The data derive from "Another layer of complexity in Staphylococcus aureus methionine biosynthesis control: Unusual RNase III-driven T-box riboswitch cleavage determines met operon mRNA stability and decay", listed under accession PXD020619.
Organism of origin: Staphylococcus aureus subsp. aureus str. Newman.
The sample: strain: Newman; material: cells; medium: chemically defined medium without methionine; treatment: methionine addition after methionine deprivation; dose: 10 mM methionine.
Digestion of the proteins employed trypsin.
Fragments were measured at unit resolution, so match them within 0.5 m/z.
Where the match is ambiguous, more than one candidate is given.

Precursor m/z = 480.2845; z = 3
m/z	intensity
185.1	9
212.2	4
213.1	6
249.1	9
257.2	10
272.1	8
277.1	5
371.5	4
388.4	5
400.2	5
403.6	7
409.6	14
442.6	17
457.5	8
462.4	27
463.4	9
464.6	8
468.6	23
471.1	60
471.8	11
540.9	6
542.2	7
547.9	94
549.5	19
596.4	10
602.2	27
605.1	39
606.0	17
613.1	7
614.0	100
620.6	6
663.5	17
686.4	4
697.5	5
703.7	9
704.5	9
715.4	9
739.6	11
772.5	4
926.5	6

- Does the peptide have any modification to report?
  Modifications to report: none.

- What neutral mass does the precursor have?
  Take the m/z, subtract 1.00728, multiply what remains by 3, and you get 1437.832 Da.

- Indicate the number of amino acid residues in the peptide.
  Residues: 12.

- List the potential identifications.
  - LVENIKNDLKPR (fairly confident, 95%)
- LVENIKNDIKPR (doubtful, 5%)
I/L variants: identical fragment masses.

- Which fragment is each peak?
  185.1: a2, 213.1: b2, 257.2: y4++, 272.1: y2, 400.2: y3, 409.6: y10+++, 442.6: y11+++, 549.5: y9++, 605.1: y10-H2O++, 614.0: y10++, 663.5: y11++, 697.5: b6, 926.5: b8

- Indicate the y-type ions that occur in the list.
  y2, y3, y4, y9, y10 and y11.